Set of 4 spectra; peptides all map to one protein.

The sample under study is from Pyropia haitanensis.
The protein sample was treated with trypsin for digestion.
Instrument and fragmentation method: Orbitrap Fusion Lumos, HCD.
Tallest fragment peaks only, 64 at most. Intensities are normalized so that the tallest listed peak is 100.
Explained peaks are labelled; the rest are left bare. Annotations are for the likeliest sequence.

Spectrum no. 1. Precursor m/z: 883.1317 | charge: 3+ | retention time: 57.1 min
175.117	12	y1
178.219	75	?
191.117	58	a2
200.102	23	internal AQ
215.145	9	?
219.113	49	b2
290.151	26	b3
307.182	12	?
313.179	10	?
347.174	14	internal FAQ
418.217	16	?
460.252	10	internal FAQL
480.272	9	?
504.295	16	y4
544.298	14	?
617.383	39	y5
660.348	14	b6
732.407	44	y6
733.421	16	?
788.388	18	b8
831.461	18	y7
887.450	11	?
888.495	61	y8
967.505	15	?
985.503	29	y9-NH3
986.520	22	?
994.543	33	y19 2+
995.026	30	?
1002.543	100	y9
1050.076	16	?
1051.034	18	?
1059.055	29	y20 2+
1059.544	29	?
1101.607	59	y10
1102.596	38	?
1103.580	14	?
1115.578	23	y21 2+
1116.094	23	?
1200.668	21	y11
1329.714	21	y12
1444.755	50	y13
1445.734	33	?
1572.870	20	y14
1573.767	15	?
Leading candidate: AFAQLEGASSLKDEVVNGVDLMVVR
P(correct): 99%

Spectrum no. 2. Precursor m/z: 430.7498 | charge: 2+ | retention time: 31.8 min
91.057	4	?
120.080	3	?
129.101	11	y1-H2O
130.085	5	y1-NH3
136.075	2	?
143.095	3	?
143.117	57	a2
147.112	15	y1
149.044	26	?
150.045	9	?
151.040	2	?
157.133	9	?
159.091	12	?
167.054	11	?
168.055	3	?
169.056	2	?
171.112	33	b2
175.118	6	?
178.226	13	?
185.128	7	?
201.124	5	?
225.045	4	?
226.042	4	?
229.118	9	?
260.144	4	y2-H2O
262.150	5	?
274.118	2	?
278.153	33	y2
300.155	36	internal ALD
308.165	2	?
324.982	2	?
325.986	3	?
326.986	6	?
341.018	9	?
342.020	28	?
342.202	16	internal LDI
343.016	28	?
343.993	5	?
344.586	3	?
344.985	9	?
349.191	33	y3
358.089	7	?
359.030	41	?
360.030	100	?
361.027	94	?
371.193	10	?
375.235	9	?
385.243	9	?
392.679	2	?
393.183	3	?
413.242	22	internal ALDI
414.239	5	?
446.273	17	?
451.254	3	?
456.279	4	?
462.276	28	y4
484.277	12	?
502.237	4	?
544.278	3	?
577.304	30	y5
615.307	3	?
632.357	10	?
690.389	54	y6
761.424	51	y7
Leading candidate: VALDIAMK
P(correct): 99%

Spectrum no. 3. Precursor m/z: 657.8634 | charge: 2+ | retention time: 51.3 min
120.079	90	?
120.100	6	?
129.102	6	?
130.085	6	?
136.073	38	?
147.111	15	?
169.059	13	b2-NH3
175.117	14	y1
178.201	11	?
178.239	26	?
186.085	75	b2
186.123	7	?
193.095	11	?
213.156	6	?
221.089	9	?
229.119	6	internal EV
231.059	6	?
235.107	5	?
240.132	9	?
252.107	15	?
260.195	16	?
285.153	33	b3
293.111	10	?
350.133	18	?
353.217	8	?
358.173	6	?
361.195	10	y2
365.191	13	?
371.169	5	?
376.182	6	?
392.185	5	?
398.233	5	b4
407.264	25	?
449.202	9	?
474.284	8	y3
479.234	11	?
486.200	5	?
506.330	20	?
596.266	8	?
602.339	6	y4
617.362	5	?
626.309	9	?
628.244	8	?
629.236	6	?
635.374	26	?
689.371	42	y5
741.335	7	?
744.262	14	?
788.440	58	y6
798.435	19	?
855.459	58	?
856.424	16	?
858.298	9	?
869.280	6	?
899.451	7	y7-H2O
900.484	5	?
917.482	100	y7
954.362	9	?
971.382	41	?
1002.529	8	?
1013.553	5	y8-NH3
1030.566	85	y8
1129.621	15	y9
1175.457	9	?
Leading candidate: ANVLEVSQLWR
P(correct): 99%

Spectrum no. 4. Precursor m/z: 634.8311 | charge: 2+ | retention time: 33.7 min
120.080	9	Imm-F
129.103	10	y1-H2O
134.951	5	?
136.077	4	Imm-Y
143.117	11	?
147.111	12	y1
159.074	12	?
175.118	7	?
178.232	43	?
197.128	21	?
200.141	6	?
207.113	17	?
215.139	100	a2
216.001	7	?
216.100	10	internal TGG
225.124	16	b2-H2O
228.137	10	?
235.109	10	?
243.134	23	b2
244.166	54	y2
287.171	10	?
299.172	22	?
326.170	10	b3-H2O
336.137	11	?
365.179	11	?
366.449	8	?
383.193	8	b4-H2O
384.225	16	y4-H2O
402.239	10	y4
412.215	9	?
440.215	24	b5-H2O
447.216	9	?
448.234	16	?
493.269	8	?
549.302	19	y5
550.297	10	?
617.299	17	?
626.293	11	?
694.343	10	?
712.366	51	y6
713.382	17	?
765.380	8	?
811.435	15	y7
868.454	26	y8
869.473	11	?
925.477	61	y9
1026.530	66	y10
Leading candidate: ELTGGVYFGTPK
P(correct): 99%

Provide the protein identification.
Uncharacterized protein (I4F81_007017, A0ACC3C419, Pyropia yezoensis).

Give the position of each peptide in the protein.
AFAQLEGASSLKDEVVNGVDLMVVR (188-212), ELTGGVYFGTPK (213-224), VALDIAMK (254-261), ANVLEVSQLWR (272-282).

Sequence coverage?
The covered part amounts to 56 of 442 residues (13%).